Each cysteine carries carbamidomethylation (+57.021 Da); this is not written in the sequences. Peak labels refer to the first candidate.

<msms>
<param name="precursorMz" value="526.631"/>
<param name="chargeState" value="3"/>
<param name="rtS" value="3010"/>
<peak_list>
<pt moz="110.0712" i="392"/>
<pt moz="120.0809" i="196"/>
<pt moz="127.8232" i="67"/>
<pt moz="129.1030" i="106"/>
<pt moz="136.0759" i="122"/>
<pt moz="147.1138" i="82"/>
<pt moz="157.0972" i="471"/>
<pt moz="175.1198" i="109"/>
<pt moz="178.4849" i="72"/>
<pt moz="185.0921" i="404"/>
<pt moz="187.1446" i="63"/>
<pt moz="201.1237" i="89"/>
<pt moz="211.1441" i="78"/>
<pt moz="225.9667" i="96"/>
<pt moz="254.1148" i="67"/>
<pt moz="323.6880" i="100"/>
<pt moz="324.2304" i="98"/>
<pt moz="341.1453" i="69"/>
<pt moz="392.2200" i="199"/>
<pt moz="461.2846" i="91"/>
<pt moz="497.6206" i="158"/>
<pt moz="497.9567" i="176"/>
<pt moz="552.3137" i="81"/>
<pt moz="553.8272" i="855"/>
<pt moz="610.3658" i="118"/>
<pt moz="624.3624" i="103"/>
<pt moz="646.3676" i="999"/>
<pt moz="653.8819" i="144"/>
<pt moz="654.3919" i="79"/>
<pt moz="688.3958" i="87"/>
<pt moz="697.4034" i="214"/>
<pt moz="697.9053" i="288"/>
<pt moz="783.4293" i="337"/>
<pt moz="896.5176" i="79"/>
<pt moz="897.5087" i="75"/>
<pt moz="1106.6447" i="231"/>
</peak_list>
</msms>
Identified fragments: 175.1198 -> y1 +R, 646.3676 -> y5, 323.6880 -> y5^2+, 783.4293 -> y6 +H, 392.2200 -> y6^2+, 896.5176 -> y7 +L, 1106.6447 -> y9 +PL, 553.8272 -> y9^2+, 610.3658 -> y10^2+ +L, 653.8819 -> y11^2+ +S, 697.4034 -> y12^2+ +S, 497.6206 -> y13^3+ +P, 185.0921 -> b2 +SP, 688.3958 -> y12-H2O^2+, 254.1148 -> b3-H2O, 341.1453 -> b4-H2O, 157.0972 -> a2, 201.1237 -> internal SL, 211.1441 -> internal LP, 324.2304 -> internal LPL, 461.2846 -> internal PLLH, 110.0712 -> imm(H), 120.0809 -> imm(F), 497.9567 -> y13^3+ 13C, 697.9053 -> y12^2+ 13C
What it could be:
1. SPSSLPLLHPVFQR (99%)
Modifications: none; Molecular formula: C73H116N20O19; Calculated mass: 1576.8726 Da; Share of listed intensity explained: 86%; Order taken from the database: P6-L7, P10-Q13

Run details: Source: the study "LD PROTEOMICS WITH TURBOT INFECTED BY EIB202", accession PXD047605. The biological material was derived from Scophthalmus maximus. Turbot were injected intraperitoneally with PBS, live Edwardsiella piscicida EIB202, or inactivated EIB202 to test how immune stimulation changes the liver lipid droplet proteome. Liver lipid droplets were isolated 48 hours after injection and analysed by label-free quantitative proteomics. Sample conditions: material: liver lipid droplets; time: 48 hours post-injection; treatment: PBS injection (control). The digest was prepared with trypsin. The mass spectrometer used was Q Exactive HF, with HCD as the fragmentation method.